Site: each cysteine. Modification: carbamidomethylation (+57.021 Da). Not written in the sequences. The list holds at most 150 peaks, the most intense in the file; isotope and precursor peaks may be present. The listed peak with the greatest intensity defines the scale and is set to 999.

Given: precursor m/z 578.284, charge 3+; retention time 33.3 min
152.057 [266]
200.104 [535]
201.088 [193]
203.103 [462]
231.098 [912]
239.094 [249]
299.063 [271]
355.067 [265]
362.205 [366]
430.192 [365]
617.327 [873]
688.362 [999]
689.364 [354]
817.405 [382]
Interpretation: TEAQVQSTAEAGQDVAK
Probability: 90%
Next best: none close
Mods: none; Molecular formula: C70H117N21O30; Backbone bonds with an ion: 5 of 16; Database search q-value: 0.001; Organism: Bacillus subtilis; Observed mass: 1731.830 Da; Order taken from the database: T1-E2, A3-Q4, V5-A9, G12-K17
Peak assignments: internal AQ (200.104) | internal EA (201.088) | a2 (203.103) | b2 (231.098) | b4 (430.192) | y6 (617.327) | y7 (688.362) | y7+i (689.364) | y8 (817.405)

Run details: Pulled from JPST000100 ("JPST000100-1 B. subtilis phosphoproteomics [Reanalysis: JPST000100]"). The biological source of the sample is Bacillus subtilis. Peptides were produced with trypsin as the protease. The instrument in this experiment was TripleTOF 5600.